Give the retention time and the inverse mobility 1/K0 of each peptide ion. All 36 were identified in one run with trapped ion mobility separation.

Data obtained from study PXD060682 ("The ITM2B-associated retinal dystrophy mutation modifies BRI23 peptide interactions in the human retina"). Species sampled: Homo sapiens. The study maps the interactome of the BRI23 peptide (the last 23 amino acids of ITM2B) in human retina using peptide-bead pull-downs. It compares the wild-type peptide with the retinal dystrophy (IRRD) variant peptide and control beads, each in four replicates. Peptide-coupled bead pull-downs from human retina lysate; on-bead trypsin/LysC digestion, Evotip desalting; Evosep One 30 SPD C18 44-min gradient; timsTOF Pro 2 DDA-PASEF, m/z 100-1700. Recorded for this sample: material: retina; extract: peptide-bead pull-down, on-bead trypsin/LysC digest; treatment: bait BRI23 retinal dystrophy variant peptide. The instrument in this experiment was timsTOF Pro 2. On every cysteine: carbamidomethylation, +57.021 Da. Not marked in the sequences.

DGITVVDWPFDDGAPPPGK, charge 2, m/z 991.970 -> 1/K0 1.197, RT 40.1 min
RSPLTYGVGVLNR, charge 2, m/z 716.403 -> 1/K0 1.020, RT 25.4 min
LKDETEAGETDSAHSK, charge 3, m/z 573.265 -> 1/K0 0.840, RT 5.2 min
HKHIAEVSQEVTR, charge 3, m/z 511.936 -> 1/K0 0.774, RT 7.0 min
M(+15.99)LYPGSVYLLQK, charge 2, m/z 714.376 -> 1/K0 1.000, RT 35.4 min
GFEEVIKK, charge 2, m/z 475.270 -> 1/K0 0.822, RT 14.3 min
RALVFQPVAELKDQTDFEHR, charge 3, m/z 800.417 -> 1/K0 1.045, RT 30.0 min
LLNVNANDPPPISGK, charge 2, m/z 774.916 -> 1/K0 1.060, RT 23.1 min
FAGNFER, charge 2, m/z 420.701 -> 1/K0 0.766, RT 12.9 min
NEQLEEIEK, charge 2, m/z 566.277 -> 1/K0 0.886, RT 14.0 min
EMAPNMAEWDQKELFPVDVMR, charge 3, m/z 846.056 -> 1/K0 0.972, RT 39.6 min
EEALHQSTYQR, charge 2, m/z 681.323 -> 1/K0 0.953, RT 7.5 min
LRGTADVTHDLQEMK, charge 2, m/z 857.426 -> 1/K0 1.102, RT 19.7 min
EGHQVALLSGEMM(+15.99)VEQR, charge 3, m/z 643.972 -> 1/K0 0.939, RT 24.9 min
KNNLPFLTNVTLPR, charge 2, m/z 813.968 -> 1/K0 1.075, RT 35.6 min
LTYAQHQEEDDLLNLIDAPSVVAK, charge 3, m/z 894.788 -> 1/K0 1.017, RT 40.9 min
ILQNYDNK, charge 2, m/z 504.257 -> 1/K0 0.841, RT 9.5 min
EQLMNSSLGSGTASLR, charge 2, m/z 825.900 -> 1/K0 1.074, RT 23.4 min
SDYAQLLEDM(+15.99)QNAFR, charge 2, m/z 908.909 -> 1/K0 1.103, RT 34.3 min
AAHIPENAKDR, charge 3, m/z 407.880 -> 1/K0 0.768, RT 5.8 min
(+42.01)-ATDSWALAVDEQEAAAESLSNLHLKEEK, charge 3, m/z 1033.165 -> 1/K0 1.164, RT 41.7 min
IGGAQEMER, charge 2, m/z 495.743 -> 1/K0 0.821, RT 8.6 min
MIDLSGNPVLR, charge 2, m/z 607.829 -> 1/K0 0.924, RT 31.0 min
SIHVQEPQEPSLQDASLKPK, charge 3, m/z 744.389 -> 1/K0 1.044, RT 21.1 min
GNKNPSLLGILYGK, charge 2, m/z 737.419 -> 1/K0 1.028, RT 34.8 min
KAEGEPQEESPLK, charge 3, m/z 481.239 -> 1/K0 0.807, RT 9.3 min
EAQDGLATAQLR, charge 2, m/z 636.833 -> 1/K0 0.944, RT 16.4 min
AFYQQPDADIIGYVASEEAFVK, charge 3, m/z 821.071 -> 1/K0 1.049, RT 42.2 min
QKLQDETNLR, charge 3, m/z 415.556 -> 1/K0 0.760, RT 9.2 min
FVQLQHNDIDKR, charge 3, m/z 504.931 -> 1/K0 0.786, RT 12.3 min
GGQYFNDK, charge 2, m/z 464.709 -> 1/K0 0.787, RT 9.7 min
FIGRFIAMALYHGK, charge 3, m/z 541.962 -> 1/K0 0.812, RT 35.9 min
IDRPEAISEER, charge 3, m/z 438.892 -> 1/K0 0.775, RT 10.9 min
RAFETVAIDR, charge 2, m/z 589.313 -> 1/K0 0.916, RT 16.1 min
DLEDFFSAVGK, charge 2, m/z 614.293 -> 1/K0 0.909, RT 40.8 min
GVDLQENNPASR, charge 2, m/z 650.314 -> 1/K0 0.955, RT 12.1 min